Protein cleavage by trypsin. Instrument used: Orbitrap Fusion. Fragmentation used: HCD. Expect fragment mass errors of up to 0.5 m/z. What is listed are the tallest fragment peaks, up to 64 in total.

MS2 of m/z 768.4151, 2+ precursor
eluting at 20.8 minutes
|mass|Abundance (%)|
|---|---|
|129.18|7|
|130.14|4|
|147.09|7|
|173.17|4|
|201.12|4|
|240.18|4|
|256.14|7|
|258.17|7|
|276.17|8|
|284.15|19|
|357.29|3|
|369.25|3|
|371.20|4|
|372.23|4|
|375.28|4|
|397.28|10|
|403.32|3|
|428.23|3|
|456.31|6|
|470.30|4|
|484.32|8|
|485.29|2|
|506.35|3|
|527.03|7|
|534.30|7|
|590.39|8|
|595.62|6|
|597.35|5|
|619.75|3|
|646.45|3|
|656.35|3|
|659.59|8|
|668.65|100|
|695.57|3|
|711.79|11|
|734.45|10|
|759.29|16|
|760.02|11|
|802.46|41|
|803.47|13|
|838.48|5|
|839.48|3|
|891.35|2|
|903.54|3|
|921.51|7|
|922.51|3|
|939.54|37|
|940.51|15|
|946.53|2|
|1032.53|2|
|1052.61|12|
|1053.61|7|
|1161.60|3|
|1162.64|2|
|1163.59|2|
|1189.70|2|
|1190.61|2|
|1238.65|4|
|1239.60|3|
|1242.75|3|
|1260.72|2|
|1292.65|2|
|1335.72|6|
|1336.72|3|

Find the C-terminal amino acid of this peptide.
Lysine, symbol K.

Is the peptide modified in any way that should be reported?
No, none to report.

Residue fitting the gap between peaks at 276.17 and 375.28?
Observed difference: 99.11. Matching residue: valine (V). Residue mass: 99.07.

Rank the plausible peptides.
LSPWIHPDSKVEK
Match confidence: very strong, 99%

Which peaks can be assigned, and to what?
y1-H2O = 129.18, y1 = 147.09, a2 = 173.17, b2 = 201.12, y2-H2O = 258.17, y2 = 276.17, y3-H2O = 357.29, y3 = 375.28, a4 = 456.31, y8++ = 470.30, b4 = 484.32, y5 = 590.39, b5 = 597.35, y11++ = 668.65, y12++ = 711.79, b6 = 734.45, prec-H2O++ = 759.29, y7 = 802.46, y7 iso1 = 803.47, y8-H2O = 921.51, y8 = 939.54, y8 iso1 = 940.51, b8 = 946.53, y9 = 1052.61, y9 iso1 = 1053.61, b10 = 1161.60, b10 iso1 = 1162.64, y10 = 1238.65, y10 iso1 = 1239.60, b11-H2O = 1242.75, b11 = 1260.72, y11 = 1335.72, y11 iso1 = 1336.72

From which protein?
Protein arginine N-methyltransferase 5 (Prmt5, Q8CIG8), residues 86 to 98.

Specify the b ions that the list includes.
b2, b4, b5, b6, b8, b10 and b11.

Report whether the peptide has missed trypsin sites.
1, on the C-terminal side of K10.